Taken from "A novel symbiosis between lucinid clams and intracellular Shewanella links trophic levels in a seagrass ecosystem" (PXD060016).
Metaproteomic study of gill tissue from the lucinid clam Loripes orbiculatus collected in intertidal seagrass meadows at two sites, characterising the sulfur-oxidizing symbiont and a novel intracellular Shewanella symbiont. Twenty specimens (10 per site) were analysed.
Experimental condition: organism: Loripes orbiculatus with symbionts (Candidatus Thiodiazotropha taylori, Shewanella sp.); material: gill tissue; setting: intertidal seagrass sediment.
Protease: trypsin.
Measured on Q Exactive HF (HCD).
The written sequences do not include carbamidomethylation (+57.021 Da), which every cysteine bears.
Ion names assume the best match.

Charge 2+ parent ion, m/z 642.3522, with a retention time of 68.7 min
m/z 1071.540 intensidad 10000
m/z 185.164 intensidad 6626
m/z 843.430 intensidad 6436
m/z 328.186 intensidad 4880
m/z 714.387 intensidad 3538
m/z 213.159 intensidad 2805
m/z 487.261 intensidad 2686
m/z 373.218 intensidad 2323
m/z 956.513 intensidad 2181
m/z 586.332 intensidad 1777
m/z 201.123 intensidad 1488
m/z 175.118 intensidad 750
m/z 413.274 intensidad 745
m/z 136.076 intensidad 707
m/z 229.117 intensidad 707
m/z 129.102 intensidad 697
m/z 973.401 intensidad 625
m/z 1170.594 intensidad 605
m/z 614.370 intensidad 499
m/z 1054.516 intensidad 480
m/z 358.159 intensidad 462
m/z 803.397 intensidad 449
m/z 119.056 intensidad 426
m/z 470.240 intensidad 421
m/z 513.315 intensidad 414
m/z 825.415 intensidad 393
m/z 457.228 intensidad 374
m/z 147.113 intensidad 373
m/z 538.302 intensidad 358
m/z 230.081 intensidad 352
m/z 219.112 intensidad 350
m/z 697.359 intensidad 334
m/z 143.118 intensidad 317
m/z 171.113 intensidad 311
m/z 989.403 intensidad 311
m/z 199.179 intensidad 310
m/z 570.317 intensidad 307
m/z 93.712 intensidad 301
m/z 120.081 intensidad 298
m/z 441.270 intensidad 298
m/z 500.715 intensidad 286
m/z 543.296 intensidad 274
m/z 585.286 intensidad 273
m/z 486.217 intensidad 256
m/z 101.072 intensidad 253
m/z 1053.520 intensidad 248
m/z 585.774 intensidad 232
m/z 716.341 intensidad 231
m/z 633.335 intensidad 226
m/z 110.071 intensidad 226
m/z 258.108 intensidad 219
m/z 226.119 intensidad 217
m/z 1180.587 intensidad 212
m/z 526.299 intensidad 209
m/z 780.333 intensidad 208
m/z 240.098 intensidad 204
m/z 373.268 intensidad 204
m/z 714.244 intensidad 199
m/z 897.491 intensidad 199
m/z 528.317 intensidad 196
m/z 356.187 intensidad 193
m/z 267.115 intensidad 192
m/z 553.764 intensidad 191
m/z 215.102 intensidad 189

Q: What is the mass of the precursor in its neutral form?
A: Taking the proton mass 1.00728 off the m/z and then multiplying by 2 gives 1282.690 Da.

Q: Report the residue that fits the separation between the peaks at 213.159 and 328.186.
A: The gap amounts to 115.027; the matching residue is aspartate (D) at residue mass 115.027.

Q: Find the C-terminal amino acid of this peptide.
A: R, that is, arginine.

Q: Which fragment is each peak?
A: y1+ (175.12), y3+ (373.22), y4+ (487.26), y5+ (586.33), y6+ (714.39), y7+ (843.43), y8+ (956.51), y9+ (1071.54), b2+ (213.16), b3+ (328.19), b4+ (441.27), b5+ (570.32), y4-NH3+ (470.24), y6-NH3+ (697.36), y7-H2O+ (825.42), y9-H2O+ (1053.52), y9-NH3+ (1054.52), a2+ (185.16), a4+ (413.27), internal DI-CO (201.12), internal VD (215.10), internal DI (229.12), internal EQ-H2O (240.10), internal EQ (258.11), internal DIE (358.16), internal VDIE (457.23), internal DIEQ (486.22), imm. Q (101.07)

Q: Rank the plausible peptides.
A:
1. LVDIEQVNPTR - 0.99

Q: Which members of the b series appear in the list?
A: b2, b3, b4 and b5.

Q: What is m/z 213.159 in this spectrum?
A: What appears at m/z 213.159 is b2+, namely the first 2 residues (LV), charge 1+.

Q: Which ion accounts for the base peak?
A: That's y9+ at m/z 1071.540, in other words the last 9 residues (DIEQVNPTR), charge 1+.

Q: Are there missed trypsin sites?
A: Zero.